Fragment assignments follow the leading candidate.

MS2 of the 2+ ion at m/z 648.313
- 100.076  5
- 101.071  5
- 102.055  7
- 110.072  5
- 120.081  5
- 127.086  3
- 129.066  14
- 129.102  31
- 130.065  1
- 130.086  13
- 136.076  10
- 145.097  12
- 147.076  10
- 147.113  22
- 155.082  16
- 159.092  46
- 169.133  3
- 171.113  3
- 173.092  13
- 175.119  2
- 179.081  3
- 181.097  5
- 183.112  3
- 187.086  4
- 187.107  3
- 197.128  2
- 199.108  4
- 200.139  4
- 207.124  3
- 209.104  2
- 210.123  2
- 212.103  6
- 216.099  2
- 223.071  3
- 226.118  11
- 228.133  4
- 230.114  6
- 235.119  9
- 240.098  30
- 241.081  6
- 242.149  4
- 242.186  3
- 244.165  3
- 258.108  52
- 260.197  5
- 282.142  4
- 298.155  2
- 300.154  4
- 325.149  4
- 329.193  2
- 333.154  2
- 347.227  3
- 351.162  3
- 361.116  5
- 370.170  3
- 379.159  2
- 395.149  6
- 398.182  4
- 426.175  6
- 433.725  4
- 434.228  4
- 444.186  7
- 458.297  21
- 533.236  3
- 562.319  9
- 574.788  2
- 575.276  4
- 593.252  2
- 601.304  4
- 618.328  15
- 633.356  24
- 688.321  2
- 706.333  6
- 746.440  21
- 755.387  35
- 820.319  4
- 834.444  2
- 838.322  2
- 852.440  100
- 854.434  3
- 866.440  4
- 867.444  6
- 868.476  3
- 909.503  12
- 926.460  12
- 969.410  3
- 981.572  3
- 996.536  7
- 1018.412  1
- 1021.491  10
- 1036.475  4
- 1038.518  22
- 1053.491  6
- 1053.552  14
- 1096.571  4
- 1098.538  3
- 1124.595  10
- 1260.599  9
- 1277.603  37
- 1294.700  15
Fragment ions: 147.113 is y1 +K | 260.197 is y2 +I | 458.297 is y4 +PT | 618.328 is y5 +C(+57.02) | 755.387 is y6 +H | 852.440 is y7 +P | 1038.518 is y8 +W | 258.108 is b2 +EQ | 444.186 is b3 +W | 838.322 is b6 +PHC(+57.02) | 129.102 is y1-H2O | 130.086 is y1-NH3 | 242.186 is y2-H2O | 601.304 is y5-NH3 | 1021.491 is y8-NH3 | 574.788 is y9-H2O++ | 575.276 is y9-NH3++ | 240.098 is b2-H2O | 241.081 is b2-NH3 | 426.175 is b3-H2O | 820.319 is b6-H2O | 1018.412 is b8-H2O | 102.055 is a1 | 230.114 is a2 | 171.113 is internal PT-CO | 181.097 is internal PT-H2O | 199.108 is internal PT | 207.124 is internal PH-CO | 235.119 is internal PH | 395.149 is internal PHC(+57.02) | 593.252 is internal PHC(+57.02)PT | 706.333 is internal PHC(+57.02)PTI | 101.071 is imm(Q) | 110.072 is imm(H) | 159.092 is imm(W)
Ranking:
1. EQWPHC(+57.02)PTIK (confidence 99%)
Mods: carbamidomethylation on C6
Formula: C58H86N16O16S
Calculated mass: 1294.6128 Da
Intensity explained: 55%
Cleavages seen: 7 of 9
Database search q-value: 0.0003
From protein: Peptidase C1A papain C-terminal domain-containing protein (NEMVEDRAFT_v1g191860, A7SNX0)
Precursor neutral mass: 1294.611 Da
Residues the ladder does not order: E1-Q2, P7-T8

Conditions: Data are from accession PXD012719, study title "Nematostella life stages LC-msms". This sample is of Nematostella vectensis origin. Peptides were produced with trypsin as the protease. Data acquired on Q Exactive. Fragment m/z values are singly charged equivalents where a charge could be assigned, and as recorded otherwise.